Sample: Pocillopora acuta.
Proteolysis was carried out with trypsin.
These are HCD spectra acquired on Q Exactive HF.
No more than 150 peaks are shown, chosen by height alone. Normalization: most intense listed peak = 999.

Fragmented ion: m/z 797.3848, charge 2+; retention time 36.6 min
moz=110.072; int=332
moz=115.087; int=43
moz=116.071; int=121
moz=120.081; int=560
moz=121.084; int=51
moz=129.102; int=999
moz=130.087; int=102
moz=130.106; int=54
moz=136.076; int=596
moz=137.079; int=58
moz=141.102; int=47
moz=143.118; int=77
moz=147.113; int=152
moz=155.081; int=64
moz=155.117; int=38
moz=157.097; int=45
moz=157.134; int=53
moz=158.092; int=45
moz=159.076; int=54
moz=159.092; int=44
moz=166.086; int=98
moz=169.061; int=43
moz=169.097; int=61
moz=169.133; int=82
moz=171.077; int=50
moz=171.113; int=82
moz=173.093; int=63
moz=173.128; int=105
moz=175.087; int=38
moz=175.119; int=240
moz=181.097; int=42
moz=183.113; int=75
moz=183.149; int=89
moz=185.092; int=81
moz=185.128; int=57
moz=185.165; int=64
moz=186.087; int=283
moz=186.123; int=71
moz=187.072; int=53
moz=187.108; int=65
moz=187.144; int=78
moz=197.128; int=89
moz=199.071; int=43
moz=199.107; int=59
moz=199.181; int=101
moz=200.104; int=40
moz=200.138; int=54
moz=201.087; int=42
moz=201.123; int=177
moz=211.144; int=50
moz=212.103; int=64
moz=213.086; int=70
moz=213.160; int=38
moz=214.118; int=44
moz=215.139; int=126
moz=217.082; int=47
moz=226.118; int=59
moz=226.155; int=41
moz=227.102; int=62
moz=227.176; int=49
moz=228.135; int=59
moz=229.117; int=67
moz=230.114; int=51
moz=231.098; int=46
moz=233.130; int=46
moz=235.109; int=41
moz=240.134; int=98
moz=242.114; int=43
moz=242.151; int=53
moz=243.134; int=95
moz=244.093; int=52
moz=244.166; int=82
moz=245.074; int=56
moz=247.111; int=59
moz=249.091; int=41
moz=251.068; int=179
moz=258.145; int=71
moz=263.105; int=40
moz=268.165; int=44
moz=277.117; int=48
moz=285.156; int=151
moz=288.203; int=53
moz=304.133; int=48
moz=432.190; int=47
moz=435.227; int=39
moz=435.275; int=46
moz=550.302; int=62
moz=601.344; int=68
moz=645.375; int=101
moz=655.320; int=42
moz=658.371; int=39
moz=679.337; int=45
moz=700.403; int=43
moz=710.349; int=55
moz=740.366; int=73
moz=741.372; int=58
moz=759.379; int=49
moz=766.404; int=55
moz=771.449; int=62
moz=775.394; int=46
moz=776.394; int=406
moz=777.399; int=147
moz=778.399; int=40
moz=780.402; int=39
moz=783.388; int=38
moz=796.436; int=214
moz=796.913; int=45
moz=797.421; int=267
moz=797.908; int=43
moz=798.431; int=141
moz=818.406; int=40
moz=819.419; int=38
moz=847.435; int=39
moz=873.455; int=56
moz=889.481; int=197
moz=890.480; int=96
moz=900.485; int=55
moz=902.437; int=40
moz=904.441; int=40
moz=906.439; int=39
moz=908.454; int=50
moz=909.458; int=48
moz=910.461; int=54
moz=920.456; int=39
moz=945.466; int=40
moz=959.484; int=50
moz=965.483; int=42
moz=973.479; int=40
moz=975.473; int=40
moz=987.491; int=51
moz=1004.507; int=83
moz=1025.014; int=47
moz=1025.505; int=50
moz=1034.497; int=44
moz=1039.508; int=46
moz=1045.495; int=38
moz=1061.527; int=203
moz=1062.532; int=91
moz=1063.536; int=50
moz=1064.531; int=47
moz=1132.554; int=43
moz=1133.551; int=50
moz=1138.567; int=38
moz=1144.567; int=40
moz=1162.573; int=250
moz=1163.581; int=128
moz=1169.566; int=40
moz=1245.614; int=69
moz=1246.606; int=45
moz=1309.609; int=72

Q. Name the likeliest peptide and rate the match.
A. ANVM(ox)TGDLPEDFLR [0.99]

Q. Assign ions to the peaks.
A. {"120.081": "Imm-F", "121.084": "Imm-F iso1", "158.092": "a2", "169.061": "b2-NH3", "175.119": "y1", "186.087": "b2", "285.156": "b3", "288.203": "y2", "432.190": "b4", "435.275": "y3", "550.302": "y4", "679.337": "y5", "776.394": "y6", "777.399": "y6 iso1", "778.399": "y6 iso2", "889.481": "y7", "890.480": "y7 iso1", "1004.507": "y8", "1061.527": "y9", "1062.532": "y9 iso1", "1063.536": "y9 iso2", "1064.531": "y9 iso3", "1144.567": "y10-H2O", "1162.573": "y10", "1163.581": "y10 iso1", "1245.614": "y11-CH4SO", "1309.609": "y11"}

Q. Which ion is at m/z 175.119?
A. Assignment for m/z 175.119: y1, i.e. the last residue (R), charge 1+.

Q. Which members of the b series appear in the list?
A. b2, b3 and b4.

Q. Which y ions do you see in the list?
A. y1, y2, y3, y4, y5, y6, y7, y8, y9, y10 and y11.

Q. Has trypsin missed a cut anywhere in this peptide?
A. Count: 0.